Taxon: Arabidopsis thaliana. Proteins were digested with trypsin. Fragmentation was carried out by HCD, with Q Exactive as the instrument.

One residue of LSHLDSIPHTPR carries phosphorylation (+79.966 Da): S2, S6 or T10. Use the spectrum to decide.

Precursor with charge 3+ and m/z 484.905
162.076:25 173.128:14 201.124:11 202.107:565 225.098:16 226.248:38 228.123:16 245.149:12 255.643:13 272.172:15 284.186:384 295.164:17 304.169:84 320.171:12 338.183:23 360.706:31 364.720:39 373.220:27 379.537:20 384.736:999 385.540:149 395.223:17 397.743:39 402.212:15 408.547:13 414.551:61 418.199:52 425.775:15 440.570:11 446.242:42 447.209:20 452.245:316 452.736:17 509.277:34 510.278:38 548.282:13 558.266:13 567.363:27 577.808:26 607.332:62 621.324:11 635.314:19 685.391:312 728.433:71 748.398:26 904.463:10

S6 accounts for b2 at 201.124, b3 at 338.183 and y9^2 at 558.266, which S2 cannot do. The ion evidence from y5^2 at 304.169, y4 at 510.278 and y5 at 607.332 matches a modified S6 and not a modification on T10. Modification site S6, peptide LSHLDS[Phospho]IPHTPR.

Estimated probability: 99%
Peaks accounted for:
173.128 → a2
201.124 → b2
255.643 → y4^2
272.172 → y2
295.164 → y5-18^2
304.169 → y5^2
320.171 → b3-18
338.183 → b3
373.220 → y3
395.223 → y7-98^2
418.199 → y10^3
447.209 → y11^3
452.245 → precursor-98^3
452.736 → y8-98^2
509.277 → y9-98^2
510.278 → y4
548.282 → b5-18
558.266 → y9^2
577.808 → y10-98^2
607.332 → y5
621.324 → y11-98^2
635.314 → b6-98
748.398 → b7-98
904.463 → y8-98